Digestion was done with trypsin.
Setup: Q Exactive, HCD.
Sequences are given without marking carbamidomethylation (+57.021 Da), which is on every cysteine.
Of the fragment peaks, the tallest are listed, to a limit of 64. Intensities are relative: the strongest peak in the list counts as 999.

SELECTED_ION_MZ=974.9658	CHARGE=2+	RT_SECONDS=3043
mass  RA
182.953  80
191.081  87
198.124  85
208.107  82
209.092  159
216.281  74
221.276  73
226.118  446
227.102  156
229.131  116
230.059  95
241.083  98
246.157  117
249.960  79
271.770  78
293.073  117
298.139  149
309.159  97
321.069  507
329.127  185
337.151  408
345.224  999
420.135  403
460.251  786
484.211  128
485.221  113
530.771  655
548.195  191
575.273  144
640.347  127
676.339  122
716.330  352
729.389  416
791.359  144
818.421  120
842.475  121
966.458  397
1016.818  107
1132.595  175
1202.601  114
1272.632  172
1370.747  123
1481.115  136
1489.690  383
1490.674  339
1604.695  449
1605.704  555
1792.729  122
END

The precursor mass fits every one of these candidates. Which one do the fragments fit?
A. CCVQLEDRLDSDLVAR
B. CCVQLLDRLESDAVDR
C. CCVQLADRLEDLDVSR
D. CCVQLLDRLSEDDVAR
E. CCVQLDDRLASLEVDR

Option D, CCVQLLDRLSEDDVAR. Counting the matched b and y ions gives 6 for A, 8 for B, 3 for C, 11 for D and 4 for E.

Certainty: 99%
Fragment ions:
- y2, 246.157
- y3, 345.224
- y4, 460.251
- y5, 575.273
- y7, 791.359
- y9(2+), 530.771
- b2, 321.069
- b3, 420.135
- b4, 548.195
- b12, 1489.690
- b13, 1604.695
- y2-NH3, 229.131
- a2, 293.073
- prec-NH3(2+), 966.458
- b13 13C, 1605.704